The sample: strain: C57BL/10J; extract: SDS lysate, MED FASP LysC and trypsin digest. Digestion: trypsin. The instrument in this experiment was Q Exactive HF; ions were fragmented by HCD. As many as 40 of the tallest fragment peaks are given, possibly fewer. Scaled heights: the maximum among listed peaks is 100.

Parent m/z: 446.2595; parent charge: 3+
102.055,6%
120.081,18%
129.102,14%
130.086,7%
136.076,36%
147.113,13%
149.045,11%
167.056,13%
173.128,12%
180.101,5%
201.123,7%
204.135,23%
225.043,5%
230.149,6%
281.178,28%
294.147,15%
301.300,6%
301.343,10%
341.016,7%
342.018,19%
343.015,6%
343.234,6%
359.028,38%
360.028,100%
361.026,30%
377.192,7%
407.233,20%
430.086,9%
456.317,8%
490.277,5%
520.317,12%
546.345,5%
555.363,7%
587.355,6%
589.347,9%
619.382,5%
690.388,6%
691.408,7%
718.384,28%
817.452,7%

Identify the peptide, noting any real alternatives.
YGRIVEVLLM[Oxidation]K
Match probability: 0.99

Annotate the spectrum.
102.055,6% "imm(E)"
120.081,18% "n/a"
129.102,14% "y1-H2O+"
130.086,7% "y1-NH3+"
136.076,36% "imm(Y)"
147.113,13% "y1+"
149.045,11% "n/a"
167.056,13% "n/a"
173.128,12% "n/a"
180.101,5% "n/a"
201.123,7% "n/a"
204.135,23% "n/a"
225.043,5% "n/a"
230.149,6% "y2-CH4SO+"
281.178,28% "n/a"
294.147,15% "y2+"
301.300,6% "n/a"
301.343,10% "n/a"
341.016,7% "n/a"
342.018,19% "n/a"
343.015,6% "n/a"
343.234,6% "y3-CH4SO+"
359.028,38% "n/a"
360.028,100% "n/a"
361.026,30% "n/a"
377.192,7% "b3+"
407.233,20% "y3+"
430.086,9% "n/a"
456.317,8% "y4-CH4SO+"
490.277,5% "b4+"
520.317,12% "y4+"
546.345,5% "n/a"
555.363,7% "n/a"
587.355,6% "y10++"
589.347,9% "b5+"
619.382,5% "y5+"
690.388,6% "a6+"
691.408,7% "n/a"
718.384,28% "b6+"
817.452,7% "b7+"

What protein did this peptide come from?
RNA-binding motif protein, X chromosome (Rbmx, Q9WV02), residues 31 to 41.